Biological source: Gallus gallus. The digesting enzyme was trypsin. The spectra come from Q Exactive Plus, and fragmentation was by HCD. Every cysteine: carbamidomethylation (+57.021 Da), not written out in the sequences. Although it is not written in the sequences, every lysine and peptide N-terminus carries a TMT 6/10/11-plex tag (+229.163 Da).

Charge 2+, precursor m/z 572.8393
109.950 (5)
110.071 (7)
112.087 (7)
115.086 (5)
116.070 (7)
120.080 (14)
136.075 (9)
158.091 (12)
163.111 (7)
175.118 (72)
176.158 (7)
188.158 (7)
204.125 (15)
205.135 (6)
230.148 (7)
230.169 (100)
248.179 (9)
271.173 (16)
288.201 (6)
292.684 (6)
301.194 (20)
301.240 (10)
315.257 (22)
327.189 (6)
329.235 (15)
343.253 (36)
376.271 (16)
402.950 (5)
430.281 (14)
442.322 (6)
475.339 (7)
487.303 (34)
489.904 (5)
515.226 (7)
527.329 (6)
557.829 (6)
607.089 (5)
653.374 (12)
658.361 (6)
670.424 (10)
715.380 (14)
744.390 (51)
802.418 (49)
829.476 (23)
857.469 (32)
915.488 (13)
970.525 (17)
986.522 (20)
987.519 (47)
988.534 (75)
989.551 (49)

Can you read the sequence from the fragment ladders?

The precursor at m/z 572.8393, charge 2+, has a neutral mass of 1143.664 Da.

y series, C-terminal residue first, counted from water plus a proton (19.018):
y1 175.118: +156.100 = R
y2 288.201: +113.083 = L/I
y 658.361: +370.160 = a gap of unknown composition
y 715.380: +57.019 = G
y 802.418: +87.038 = S
What remains between the final y ion and the whole peptide (MH+)? 342.25 = L/I with the terminal +229.16

The b ladder begins at 1.007 (a proton) and is read from the N-terminus:
b1 343.253: +342.246 = L/I with the terminal +229.16
b2 430.281: +87.028 = S
b3 487.303: +57.022 = G
b5 744.390: +257.087 = possibly C(+57.02) + P, or E + Q
b6 857.469: +113.079 = L/I
From the last b ion up to MH+ less water: 269.19 = possibly L/I + R

Sequence with mass gaps: LSG[gap 257.087]LLR. L = Leu or Ile.

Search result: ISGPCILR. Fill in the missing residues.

PC[+57.0215] weighs 257.083, for the gap of 257.087.
The peptide's calculated mass is 1143.664 Da.

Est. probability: 0.99
Interpreted peaks: 112.087: R-17 immonium, 158.091: y1-17, 175.118: y1, 230.169: tag ion, 271.173: y2-17, 288.201: y2, 315.257: a1, 343.253: b1, 430.281: b2, 487.303: b3, 658.361: y5, 715.380: y6, 744.390: b5, 802.418: y7, 829.476: a6, 857.469: b6